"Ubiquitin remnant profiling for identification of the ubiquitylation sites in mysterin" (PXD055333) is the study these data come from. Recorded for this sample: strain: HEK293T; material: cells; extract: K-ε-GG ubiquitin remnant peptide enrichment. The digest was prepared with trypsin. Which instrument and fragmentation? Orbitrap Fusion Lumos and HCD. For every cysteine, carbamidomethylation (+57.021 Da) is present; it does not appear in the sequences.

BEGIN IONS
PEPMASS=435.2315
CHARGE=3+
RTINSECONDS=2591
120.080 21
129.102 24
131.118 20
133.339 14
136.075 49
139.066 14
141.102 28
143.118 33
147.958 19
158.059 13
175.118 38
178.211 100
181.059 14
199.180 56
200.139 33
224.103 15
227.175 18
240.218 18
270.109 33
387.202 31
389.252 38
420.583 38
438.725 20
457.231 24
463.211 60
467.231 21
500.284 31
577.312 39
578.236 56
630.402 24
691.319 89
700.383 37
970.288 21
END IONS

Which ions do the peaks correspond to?
175.118 y1+ +R | 463.211 y3+ +QC | 578.236 y4+ +D | 691.319 y5+ +I | 467.231 y6++ +K[+114.0429] | 227.175 b2+ +IL | 199.180 a2+ | 500.284 LSGK[+114.0429] internal

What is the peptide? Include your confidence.
ILSGK[+114.0429]IDQCR (prob. 99%)

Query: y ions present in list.
y1, y3, y4, y5 and y6.

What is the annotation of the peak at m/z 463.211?
That's y3+ at m/z 463.211, in other words the last 3 residues (QCR), charge 1+.

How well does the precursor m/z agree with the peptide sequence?
Expected m/z 435.2311; deviation +1.0 ppm.

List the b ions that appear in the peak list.
b2.